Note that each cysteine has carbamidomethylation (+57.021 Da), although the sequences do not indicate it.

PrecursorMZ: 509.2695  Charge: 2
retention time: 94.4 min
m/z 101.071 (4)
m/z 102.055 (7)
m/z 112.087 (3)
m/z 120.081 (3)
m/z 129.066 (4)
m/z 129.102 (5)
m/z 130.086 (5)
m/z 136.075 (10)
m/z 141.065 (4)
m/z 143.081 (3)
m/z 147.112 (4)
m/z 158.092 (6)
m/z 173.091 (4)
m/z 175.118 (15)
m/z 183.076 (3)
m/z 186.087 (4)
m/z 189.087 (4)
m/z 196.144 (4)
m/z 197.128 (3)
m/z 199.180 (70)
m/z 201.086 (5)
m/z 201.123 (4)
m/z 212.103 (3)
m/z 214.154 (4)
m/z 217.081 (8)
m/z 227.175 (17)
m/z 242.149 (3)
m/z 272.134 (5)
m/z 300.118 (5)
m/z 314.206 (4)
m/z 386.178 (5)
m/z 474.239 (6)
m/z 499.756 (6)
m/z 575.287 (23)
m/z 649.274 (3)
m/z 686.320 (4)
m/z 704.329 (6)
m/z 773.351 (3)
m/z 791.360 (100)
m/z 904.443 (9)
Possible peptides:
- IISETANNR [very strong]
Mods: none; Elemental formula: C41H72N14O16; Calculated monoisotopic mass: 1016.5251 Da; Mass error: -0.6 ppm; Matched intensity: 79%; From protein: Prohibitin (bma-phb-2, A0A0K0IZY5); Neutral mass: 1016.524 Da; Residues whose order the peaks leave open: A6-N8
Identified fragments: 102.055 immonium E | 112.087 immonium R-NH3 | 158.092 y1-NH3+ | 173.091 int TA | 175.118 y1+ | 186.087 int AN | 189.087 int SE-CO | 199.180 a2+ | 201.123 int IS | 217.081 int SE | 227.175 b2+ | 272.134 y2-NH3+ | 314.206 b3+ | 386.178 y3-NH3+ | 474.239 y4+ | 575.287 y5+ | 686.320 y6-H2O+ | 704.329 y6+ | 773.351 y7-H2O+ | 791.360 y7+ | 904.443 y8+

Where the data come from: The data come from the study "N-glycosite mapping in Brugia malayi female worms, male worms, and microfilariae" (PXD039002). Species: Brugia malayi. The sample: material: whole worms; time: adult male; treatment: PNGase F deglycosylation in 18O water; extract: total tryptic peptides (no enrichment). The digesting enzyme was trypsin. Mass spectrometer: Q Exactive.